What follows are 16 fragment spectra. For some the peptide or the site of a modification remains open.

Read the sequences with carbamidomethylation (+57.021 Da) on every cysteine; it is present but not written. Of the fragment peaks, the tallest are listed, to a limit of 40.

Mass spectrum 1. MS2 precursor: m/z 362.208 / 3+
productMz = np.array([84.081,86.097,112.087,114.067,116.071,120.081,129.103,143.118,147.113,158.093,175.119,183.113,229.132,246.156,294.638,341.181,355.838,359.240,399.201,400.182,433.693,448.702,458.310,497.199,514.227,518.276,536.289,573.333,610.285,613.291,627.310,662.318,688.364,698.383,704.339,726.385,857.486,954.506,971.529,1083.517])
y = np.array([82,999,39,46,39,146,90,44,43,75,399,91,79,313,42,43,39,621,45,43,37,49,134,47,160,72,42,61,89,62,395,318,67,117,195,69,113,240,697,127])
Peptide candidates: {"LNQAAIDAIR": 0.40}
Neutral mass: 1083.602 Da
Matched peaks: 86.097: immonium L/I, 971.529: y(9), 359.240: y(3), 175.119: y(1), 954.506: y(9)-NH3, 698.383: a(7), 857.486: y(8), 158.093: y(1)-NH3, 726.385: b(7), 112.087: immonium R-NH3

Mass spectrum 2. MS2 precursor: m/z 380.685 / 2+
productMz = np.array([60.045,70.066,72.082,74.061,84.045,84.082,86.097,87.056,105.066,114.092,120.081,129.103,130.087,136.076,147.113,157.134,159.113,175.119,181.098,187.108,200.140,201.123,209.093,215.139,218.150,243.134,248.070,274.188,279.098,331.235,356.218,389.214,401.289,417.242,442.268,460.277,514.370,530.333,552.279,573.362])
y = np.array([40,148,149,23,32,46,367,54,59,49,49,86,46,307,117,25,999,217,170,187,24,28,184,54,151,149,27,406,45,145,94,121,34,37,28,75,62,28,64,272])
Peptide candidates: no reliable match
Neutral mass: 759.355 Da

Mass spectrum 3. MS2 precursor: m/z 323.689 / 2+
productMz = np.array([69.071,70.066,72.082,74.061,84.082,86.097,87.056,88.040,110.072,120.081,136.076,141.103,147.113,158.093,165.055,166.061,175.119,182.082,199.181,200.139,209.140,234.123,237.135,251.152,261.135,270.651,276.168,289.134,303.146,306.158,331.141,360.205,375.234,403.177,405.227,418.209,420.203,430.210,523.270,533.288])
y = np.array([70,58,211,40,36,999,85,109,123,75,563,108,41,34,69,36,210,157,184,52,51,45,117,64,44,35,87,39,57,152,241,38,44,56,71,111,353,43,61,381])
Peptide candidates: none found
Neutral mass: 645.363 Da

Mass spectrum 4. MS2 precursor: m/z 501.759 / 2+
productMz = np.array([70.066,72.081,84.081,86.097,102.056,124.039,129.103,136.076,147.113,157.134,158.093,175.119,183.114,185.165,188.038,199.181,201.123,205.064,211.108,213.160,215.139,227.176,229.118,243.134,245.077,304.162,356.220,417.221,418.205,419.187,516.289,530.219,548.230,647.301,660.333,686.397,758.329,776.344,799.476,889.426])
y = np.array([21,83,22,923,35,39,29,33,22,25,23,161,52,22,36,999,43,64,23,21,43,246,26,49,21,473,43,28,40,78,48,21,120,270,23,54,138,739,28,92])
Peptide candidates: {"LLEMPPM(ox)R": 0.35, "LLEM(ox)PPMR": 0.30}
Localization is not certain.
Neutral mass: 1001.503 Da
Matched peaks, assuming the first: 199.181: a(2), 86.097: immonium L/I, 776.344: y(6), 647.301: y(5), 227.176: b(2), 175.119: y(1), 758.329: y(6)-H2O, 889.426: y(7), 243.134: internal LE, 215.139: internal LE-CO, 356.220: b(3), 102.056: immonium E, 158.093: y(1)-NH3, 70.066: immonium P

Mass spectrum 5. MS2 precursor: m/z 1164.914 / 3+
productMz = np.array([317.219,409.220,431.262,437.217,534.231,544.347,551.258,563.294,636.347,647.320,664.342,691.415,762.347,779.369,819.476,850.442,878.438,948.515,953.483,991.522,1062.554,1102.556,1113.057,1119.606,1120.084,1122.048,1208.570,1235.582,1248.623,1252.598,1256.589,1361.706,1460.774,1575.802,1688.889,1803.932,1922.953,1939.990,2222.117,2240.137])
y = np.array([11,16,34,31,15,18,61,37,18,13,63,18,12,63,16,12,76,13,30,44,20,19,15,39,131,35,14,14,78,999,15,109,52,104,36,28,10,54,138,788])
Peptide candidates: unidentified
Neutral mass: 3491.720 Da

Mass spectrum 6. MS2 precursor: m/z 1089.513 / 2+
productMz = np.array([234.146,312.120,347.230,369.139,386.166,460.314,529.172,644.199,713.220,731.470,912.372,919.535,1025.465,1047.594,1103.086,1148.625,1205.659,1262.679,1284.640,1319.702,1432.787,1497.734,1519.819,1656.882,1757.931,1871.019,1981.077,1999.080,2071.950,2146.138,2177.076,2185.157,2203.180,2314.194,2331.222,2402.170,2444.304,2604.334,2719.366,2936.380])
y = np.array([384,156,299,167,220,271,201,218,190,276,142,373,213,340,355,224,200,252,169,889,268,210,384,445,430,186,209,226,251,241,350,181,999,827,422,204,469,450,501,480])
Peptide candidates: no confident match
Neutral mass: 2177.011 Da

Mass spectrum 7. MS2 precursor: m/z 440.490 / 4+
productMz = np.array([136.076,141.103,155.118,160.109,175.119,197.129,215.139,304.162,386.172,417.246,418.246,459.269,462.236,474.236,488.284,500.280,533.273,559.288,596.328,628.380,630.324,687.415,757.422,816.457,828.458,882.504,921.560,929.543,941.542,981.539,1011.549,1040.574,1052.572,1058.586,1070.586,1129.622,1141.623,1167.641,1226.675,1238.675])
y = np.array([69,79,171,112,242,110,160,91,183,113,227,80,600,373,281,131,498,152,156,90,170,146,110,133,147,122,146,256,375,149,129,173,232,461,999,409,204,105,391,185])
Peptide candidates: none found
Neutral mass: 1757.931 Da

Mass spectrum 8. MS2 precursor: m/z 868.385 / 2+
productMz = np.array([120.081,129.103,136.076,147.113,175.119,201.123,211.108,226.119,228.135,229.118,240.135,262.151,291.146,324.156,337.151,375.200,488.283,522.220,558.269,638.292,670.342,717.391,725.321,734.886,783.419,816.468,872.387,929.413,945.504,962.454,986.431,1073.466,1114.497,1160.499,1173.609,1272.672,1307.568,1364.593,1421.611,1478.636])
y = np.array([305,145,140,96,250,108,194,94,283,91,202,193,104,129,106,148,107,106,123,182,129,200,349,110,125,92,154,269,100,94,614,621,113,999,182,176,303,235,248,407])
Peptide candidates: no reliable match
Neutral mass: 1734.755 Da

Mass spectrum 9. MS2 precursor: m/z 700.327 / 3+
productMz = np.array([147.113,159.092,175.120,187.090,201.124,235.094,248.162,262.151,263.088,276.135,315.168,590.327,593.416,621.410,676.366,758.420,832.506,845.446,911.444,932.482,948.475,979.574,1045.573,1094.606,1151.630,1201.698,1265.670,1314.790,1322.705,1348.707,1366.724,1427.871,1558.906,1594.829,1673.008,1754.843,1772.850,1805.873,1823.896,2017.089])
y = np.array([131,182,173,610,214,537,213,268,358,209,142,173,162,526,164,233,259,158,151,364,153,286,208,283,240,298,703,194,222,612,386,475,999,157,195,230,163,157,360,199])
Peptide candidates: none found
Neutral mass: 2097.959 Da

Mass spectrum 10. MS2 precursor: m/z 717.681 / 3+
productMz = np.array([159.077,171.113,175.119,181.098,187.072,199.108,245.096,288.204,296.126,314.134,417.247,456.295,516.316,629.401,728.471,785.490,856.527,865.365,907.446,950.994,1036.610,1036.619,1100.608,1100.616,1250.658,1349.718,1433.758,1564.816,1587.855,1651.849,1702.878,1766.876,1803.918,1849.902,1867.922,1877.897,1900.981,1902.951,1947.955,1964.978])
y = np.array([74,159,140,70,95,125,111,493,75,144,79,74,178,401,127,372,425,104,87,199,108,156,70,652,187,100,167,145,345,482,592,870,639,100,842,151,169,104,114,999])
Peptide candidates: no reliable match
Neutral mass: 2150.021 Da

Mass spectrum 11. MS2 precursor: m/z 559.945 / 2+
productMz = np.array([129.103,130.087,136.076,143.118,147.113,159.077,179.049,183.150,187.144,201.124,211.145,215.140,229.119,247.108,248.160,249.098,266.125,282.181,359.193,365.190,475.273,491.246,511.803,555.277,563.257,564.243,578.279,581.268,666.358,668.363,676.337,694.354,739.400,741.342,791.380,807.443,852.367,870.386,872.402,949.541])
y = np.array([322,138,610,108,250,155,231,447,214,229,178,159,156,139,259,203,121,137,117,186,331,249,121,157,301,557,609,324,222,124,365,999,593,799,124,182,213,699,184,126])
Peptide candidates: not identified
Neutral mass: 1117.875 Da

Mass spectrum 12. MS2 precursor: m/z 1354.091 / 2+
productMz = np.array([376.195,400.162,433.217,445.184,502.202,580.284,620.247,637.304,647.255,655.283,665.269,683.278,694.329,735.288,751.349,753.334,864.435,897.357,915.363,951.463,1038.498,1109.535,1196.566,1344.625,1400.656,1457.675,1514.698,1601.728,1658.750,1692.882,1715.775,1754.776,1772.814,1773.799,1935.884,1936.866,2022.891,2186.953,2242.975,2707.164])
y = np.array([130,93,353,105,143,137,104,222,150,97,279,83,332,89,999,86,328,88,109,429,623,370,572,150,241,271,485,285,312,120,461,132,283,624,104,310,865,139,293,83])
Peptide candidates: not identified
Neutral mass: 2706.167 Da

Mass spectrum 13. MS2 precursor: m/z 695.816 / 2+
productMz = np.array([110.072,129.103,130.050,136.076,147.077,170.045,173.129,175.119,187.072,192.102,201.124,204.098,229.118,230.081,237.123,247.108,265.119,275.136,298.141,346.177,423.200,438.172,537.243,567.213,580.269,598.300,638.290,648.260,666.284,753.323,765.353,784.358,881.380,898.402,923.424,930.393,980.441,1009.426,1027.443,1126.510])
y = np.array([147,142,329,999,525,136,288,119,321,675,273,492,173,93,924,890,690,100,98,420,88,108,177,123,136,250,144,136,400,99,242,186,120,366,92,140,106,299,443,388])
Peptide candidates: no reliable match
Neutral mass: 1389.617 Da

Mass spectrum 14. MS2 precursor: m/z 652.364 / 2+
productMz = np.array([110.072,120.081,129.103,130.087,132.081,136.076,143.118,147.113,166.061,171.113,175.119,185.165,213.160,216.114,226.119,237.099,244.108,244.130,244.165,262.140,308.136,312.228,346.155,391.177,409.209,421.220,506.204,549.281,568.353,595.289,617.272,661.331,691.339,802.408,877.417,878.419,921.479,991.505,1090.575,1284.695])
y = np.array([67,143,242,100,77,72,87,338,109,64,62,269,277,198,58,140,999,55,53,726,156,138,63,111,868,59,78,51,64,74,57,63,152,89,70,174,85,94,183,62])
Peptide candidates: {"IVGLSATLPNYR": 0.45}
Neutral mass: 1302.713 Da
Matched peaks: 409.209: y(7)-NH3++, 213.160: b(2), 185.165: a(2), 921.479: y(8), 136.076: immonium Y, 175.119: y(1), 549.281: y(4)

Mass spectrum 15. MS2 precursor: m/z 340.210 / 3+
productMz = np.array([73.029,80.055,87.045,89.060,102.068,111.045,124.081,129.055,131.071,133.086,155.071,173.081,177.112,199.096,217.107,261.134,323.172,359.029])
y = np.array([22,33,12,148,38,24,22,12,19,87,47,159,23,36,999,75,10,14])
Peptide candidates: not identified
Neutral mass: 1017.608 Da

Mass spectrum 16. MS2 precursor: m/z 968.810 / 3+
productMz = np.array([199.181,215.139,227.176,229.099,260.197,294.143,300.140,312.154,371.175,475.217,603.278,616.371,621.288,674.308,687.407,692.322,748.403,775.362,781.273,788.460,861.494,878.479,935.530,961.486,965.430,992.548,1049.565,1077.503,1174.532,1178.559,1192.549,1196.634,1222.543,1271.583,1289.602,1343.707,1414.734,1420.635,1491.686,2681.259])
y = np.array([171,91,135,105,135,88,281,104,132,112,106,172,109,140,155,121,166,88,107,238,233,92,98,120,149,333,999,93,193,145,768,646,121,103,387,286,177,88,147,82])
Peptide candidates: none found
Neutral mass: 2903.408 Da

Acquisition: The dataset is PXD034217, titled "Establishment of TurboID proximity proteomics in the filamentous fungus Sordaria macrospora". This sample is of Sordaria macrospora origin. The study establishes TurboID-based proximity labeling (BioID) in the filamentous fungus Sordaria macrospora, using the STRIPAK complex interactor SCI1 as bait. Four biological replicates of a deletion strain complemented with SCI1-TurboID and four of a control strain expressing free TurboID were biotin-boosted, and biotinylated proteins were affinity-enriched and quantified label-free. Cleaved with trypsin. The instrument was Q Exactive HF. Charge deconvolution was applied to those fragments whose charge was readable.